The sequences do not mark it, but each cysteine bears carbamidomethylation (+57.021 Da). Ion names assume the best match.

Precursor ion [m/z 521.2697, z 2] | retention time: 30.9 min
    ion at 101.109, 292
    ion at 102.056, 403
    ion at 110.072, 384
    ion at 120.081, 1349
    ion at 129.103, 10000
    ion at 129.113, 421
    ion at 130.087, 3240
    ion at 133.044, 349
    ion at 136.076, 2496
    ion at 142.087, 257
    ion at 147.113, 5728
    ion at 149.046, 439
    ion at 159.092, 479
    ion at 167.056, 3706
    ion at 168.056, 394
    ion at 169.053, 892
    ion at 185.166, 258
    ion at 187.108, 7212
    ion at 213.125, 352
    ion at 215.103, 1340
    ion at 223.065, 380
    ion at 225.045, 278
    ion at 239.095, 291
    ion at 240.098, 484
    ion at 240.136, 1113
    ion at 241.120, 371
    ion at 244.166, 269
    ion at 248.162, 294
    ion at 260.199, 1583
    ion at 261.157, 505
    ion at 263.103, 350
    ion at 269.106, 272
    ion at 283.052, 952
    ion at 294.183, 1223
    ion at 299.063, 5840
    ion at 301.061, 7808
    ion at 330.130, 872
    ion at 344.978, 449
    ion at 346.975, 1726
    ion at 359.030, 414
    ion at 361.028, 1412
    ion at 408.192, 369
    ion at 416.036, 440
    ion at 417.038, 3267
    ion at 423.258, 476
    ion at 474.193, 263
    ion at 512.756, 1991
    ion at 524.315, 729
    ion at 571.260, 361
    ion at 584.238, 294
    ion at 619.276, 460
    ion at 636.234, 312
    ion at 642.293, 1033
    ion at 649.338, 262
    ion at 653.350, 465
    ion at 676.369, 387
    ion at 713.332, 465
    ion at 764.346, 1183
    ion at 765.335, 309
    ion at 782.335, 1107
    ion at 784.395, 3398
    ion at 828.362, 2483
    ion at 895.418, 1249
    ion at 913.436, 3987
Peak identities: 101.11 a1; 102.06 imm E; 129.10 y1-H2O; 130.09 y1-NH3; 136.08 imm Y; 147.11 y1; 240.14 b2-H2O; 241.12 b2-NH3; 260.20 y2; 423.26 y3; 512.76 precursor-NH3^2; 524.32 y4; 619.28 b5; 653.35 y5; 782.34 b6; 784.40 y6; 895.42 b7; 913.44 y7
Top hit: KEMETYLK (0.99)
Modifications: none
Precursor mass error: +3.5 ppm
Share of listed intensity explained: 42%
Backbone bonds with an ion: 7 of 7
Source protein: Serine incorporator 3 (SERINC3, Q13530)
Protein positions: 59-66
Protein's organism: Homo sapiens
Precursor neutral mass: 1040.525 Da
Order not shown by the fragments: none

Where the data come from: Organism(s): Homo sapiens. The sample: strain: HMEC; material: cell line. The digest was prepared with trypsin. Fragmentation used: HCD.